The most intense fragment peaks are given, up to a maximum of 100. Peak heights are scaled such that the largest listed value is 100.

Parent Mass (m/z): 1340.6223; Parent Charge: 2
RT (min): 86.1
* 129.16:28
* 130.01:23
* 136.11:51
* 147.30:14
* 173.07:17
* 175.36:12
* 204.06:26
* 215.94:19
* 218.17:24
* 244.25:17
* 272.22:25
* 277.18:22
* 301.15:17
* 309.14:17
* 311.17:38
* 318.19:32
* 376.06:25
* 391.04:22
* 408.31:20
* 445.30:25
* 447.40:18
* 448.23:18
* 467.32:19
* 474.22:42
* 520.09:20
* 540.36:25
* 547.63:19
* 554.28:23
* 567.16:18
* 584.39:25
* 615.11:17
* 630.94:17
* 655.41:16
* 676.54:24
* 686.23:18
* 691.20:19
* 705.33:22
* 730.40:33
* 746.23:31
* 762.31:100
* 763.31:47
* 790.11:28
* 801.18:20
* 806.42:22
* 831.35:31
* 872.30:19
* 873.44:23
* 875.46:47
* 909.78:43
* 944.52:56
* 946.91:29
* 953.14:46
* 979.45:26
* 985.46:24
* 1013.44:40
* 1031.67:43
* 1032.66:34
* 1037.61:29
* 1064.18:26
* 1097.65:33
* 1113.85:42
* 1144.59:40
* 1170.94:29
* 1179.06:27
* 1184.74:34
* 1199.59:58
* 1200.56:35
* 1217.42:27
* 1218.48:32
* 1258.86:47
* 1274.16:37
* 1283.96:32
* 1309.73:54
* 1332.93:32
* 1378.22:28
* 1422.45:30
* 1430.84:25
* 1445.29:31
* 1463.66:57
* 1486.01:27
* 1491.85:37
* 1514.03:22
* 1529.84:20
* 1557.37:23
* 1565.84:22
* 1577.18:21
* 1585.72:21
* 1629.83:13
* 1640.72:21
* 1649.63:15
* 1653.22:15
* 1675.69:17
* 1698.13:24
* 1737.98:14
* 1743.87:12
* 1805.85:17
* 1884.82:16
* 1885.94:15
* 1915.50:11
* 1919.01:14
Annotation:
147.30  y1
204.06  y2
318.19  y3
447.40  y4
691.20  y6
762.31  y7
875.46  y8
1463.66  y13
1649.63  y14
474.22  b3
831.35  b6
944.52  b7
1031.67  b8
1217.42  b9
1805.85  b14
1919.01  b15
129.16  y1-H2O
301.15  y3-NH3
309.14  b2-H2O
1013.44  b8-H2O
1199.59  b9-H2O
763.31  y7 13C
1032.66  b8 13C
1200.56  b9-H2O 13C
Best match: YYFYHGLSWPQLSYIAEDENGK
Chance of being right: 0.98
Modifications: none
Chemical formula: C127H170N28O37
Calculated mass: 2679.2282 Da
Share of listed intensity explained: 30%
Stretches of unproven order: Y1-F3, Y4-G6, P10-Y14, E17-D18

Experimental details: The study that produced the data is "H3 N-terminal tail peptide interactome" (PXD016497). organism=Xenopus laevis. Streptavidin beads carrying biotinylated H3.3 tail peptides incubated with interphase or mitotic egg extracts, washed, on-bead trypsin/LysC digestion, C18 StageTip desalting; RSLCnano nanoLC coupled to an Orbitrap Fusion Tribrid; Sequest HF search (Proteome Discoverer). Sample details: material: egg extract; extract: biotinylated H3.3 N-terminal tail peptide pull-down, streptavidin beads. Enzyme used for proteolysis: trypsin. Frag. method: HCD. Fragment m/z values are accurate only to about 0.5.